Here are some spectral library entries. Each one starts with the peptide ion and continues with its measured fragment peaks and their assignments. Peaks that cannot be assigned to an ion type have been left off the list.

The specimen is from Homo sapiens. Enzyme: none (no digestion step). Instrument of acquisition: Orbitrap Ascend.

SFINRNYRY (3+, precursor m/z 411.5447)
```
• 998.517 1.00 [y(7)]
• 207.113 0.35 [a(2)]
• 1145.585 0.23 [y(8)]
• 885.432 0.21 [y(6)]
• 120.081 0.11 [Imm-F]
• 868.404 0.06 [y(6)-NH3]
• 491.250 0.04 [y(7)-NH3++]
• 136.076 0.02 [Imm-Y]
• 615.288 0.02 [y(4)]
• 235.108 0.02 [b(2)]
• 182.081 0.02 [y(1)]
• 754.365 0.01 [y(5)-NH3]
```
Reliability: very strong

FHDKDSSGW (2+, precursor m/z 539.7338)
```
• 1078.459 1.00 [prec]
• 931.391 0.67 [y(8)]
• 794.332 0.49 [y(7)]
• 285.135 0.28 [b(2)]
• 874.370 0.13 [b(8)]
• 262.119 0.11 [y(2)]
• 205.097 0.09 [y(1)]
• 110.071 0.08 [Imm-H]
• 257.140 0.06 [a(2)]
• 856.358 0.06 [b(8)-H2O]
• 159.092 0.05 [Imm-W]
• 817.350 0.05 [b(7)]
• 799.336 0.04 [b(7)-H2O]
• 120.081 0.04 [Imm-F]
• 400.160 0.04 [b(3)]
• 776.321 0.04 [y(7)-H2O]
• 679.305 0.03 [y(6)]
• 730.315 0.03 [b(6)]
• 253.093 0.02 [internal HD]
• 625.273 0.02 [b(5)-H2O]
• 457.193 0.02 [y(8)-H2O++]
• 428.683 0.02 [b(8)-H2O++]
• 643.285 0.02 [b(5)]
• 446.188 0.02 [internal DKDS]
• 244.108 0.02 [y(2)-H2O]
• 712.305 0.01 [b(6)-H2O]
```
Reliability: very strong

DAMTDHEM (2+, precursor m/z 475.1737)
```
• 632.235 1.00 [y(5)]
• 763.276 0.90 [y(6)]
• 159.077 0.78 [a(2)]
• 614.225 0.55 [y(5)-H2O]
• 483.183 0.37 [internal TDHE]
• 416.160 0.36 [y(3)]
• 354.141 0.27 [internal TDH]
• 531.188 0.26 [y(4)]
• 745.264 0.22 [y(6)-H2O]
• 382.137 0.20 [internal DHE]
• 110.071 0.20 [Imm-H]
• 187.072 0.18 [b(2)]
• 485.181 0.14 [internal MTDH]
• 408.655 0.14 [y(7)-H2O++]
• 150.059 0.12 [y(1)]
• 336.130 0.08 [b(6)++]
• 261.090 0.08 [y(2)-H2O]
```
Reliability: very strong

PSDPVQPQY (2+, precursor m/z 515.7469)
```
• 407.193 1.00 [y(3)]
• 624.300 0.89 [b(6)]
• 325.186 0.48 [internal PVQ]
• 496.241 0.33 [b(5)]
• 136.076 0.32 [Imm-Y]
• 182.081 0.29 [y(1)]
• 390.164 0.28 [y(3)-NH3]
• 300.119 0.22 [b(3)]
• 606.288 0.18 [b(6)-H2O]
• 397.171 0.16 [b(4)]
• 157.098 0.11 [a(2)]
• 185.092 0.09 [b(2)]
• 292.130 0.09 [y(2)-H2O]
• 310.140 0.08 [y(2)]
• 293.114 0.08 [y(2)-NH3]
• 721.346 0.08 [b(7)]
• 468.244 0.07 [a(5)]
• 282.108 0.07 [b(3)-H2O]
• 312.155 0.06 [internal DPV]
```
Reliability: very strong